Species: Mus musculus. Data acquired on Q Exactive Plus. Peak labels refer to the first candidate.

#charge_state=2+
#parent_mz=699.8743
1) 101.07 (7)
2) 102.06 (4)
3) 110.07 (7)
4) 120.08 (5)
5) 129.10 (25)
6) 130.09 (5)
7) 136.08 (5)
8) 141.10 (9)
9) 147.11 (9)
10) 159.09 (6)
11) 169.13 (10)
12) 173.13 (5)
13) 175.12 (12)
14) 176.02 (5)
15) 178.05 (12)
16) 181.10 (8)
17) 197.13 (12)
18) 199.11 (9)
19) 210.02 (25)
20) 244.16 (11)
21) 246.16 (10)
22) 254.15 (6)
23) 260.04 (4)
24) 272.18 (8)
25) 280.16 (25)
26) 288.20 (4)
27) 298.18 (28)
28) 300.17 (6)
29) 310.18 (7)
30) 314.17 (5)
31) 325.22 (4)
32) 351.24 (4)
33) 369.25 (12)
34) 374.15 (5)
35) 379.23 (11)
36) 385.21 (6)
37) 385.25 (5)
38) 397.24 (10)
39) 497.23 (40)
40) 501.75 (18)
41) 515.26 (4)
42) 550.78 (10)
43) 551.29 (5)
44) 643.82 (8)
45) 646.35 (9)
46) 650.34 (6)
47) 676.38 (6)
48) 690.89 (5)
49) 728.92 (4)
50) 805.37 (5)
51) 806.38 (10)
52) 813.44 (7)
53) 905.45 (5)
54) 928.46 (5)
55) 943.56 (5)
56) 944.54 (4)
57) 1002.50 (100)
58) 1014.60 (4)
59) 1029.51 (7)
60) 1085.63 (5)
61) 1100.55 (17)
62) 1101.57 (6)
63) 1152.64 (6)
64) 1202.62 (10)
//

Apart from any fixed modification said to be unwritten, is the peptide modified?
Yes, list carbamidomethylation on C7.

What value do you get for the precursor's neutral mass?
Mass (neutral) 1397.734 Da, computed as (m/z − 1.00728) × 2.

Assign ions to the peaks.
y1 = 175.12, y6 = 646.35, y7 = 806.38, y8 = 905.45, y9 = 1002.50, y9(2+) = 501.75, y10 = 1101.57, y10(2+) = 551.29, y11 = 1202.62, y12(2+) = 650.34, b2 = 197.13, b3 = 298.18, b4 = 397.24, b3-H2O = 280.16, b4-H2O = 379.23, a2 = 169.13, a4 = 369.25, internal PT-H2O = 181.10, internal PT = 199.11, internal PSSL = 385.21

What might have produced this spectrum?
VPTVPVC[+57.0215]PSSLSR
Certainty: 0.99

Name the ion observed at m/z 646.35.
That's y6 at m/z 646.35, in other words the last 6 residues (PSSLSR), charge 1+.

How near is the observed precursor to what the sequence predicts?
We calculate m/z 699.8741, so the error is +0.3 ppm.

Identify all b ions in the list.
b2, b3 and b4.